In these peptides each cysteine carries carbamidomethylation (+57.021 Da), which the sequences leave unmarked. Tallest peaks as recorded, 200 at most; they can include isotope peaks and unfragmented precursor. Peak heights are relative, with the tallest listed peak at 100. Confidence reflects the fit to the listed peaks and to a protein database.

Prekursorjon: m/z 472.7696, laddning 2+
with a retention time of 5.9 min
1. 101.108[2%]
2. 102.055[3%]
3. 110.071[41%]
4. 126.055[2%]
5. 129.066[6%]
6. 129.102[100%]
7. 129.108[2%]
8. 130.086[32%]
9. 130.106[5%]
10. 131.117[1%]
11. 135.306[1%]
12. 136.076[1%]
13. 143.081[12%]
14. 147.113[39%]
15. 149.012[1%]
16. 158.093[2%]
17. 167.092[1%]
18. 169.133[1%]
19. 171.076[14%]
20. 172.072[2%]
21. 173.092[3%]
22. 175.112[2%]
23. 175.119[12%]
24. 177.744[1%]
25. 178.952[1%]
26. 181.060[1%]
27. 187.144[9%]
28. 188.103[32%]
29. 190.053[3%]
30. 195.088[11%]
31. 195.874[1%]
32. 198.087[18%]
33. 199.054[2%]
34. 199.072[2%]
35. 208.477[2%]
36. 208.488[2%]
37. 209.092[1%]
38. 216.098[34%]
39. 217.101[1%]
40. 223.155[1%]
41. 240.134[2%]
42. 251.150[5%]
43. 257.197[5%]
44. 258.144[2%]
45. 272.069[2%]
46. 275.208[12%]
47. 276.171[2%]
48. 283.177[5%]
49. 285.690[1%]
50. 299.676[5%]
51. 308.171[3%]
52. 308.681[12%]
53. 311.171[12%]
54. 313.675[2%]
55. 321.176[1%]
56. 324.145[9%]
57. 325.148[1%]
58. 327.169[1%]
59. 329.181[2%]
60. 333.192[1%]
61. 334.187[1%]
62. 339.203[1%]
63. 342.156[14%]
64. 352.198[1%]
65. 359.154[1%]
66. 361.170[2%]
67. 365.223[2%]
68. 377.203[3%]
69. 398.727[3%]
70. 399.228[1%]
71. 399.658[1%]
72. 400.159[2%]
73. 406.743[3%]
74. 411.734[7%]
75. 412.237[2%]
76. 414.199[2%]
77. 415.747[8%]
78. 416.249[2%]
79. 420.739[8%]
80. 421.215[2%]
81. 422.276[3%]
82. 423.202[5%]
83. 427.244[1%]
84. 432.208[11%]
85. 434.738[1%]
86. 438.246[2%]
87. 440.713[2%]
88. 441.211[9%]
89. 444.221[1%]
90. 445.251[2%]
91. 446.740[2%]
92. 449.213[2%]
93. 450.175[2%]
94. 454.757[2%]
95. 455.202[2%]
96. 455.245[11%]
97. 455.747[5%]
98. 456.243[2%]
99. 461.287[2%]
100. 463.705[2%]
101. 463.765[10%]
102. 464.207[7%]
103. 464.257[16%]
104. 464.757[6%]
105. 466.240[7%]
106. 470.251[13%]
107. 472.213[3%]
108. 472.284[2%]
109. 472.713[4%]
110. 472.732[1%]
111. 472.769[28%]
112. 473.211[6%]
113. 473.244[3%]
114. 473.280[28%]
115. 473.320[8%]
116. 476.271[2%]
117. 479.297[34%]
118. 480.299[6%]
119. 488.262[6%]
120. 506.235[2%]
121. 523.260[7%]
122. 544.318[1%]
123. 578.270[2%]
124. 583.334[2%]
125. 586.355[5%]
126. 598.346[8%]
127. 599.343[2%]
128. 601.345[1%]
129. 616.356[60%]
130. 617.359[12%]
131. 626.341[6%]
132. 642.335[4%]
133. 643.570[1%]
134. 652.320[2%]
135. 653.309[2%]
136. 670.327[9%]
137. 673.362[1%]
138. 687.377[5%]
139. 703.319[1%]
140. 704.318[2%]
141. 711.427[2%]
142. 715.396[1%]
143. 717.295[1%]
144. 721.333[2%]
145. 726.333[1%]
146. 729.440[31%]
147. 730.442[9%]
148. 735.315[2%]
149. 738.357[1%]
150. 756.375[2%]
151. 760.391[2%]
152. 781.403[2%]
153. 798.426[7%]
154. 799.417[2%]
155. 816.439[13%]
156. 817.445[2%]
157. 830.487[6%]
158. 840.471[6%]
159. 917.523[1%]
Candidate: NTIHGFKK - 99%
Intensity explained: 65%; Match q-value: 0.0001; Source protein: Heat shock 70 kDa protein 4L (HSPA4L, O95757); Measured neutral mass: 943.525 Da; Order not shown by the fragments: none
Annotated peaks: immonium K = 101.108; immonium H = 110.071; y1-18 = 129.102; y1-17 = 130.086; y1-18 isotope = 130.106; y1 = 147.113; int HG-28 = 167.092; a2 = 188.103; int HG = 195.088; b2-18 = 198.087; b2-17 = 199.072; b2 = 216.098; b2 isotope = 217.101; int IH-28 = 223.155; int IH = 251.150; y2-18 = 257.197; y2 = 275.208; int FK = 276.171; int IHG = 308.171; y5^2 = 308.681; b3-18 = 311.171; b3 = 329.181; int GFK = 333.192; int TIH-18 = 334.187; int HGF = 342.156; int TIH = 352.198; y6^2 = 365.223; y7-18^2 = 406.743; y7^2 = 415.747; y7^2 isotope = 416.249; y3 = 422.276; a4 = 438.246; b4-17 = 449.213; y4-18 = 461.287; p-18^2 = 463.765; p-17^2 = 464.257; p-17^2 isotope = 464.757; b4 = 466.240; int HGFK = 470.251; p^2 = 472.769; y4 = 479.297; y4 isotope = 480.299; b5-17 = 506.235; b5 = 523.260; y5 = 616.356; y5 isotope = 617.359; a6 = 642.335; b6-18 = 652.320; b6-17 = 653.309; b6 = 670.327; y6 = 729.440; y6 isotope = 730.442; b7-17 = 781.403; b7 = 798.426; y7 = 830.487

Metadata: Sample from Homo sapiens. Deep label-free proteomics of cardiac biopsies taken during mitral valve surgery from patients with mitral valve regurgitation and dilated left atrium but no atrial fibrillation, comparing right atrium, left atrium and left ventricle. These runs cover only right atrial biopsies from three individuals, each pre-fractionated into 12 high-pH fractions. Conditions of this sample: material: right atrium biopsy; clinical group: mitral valve regurgitation; fraction: 8. The digesting enzyme was trypsin. The instrument in this experiment was Q Exactive; ions were fragmented by HCD.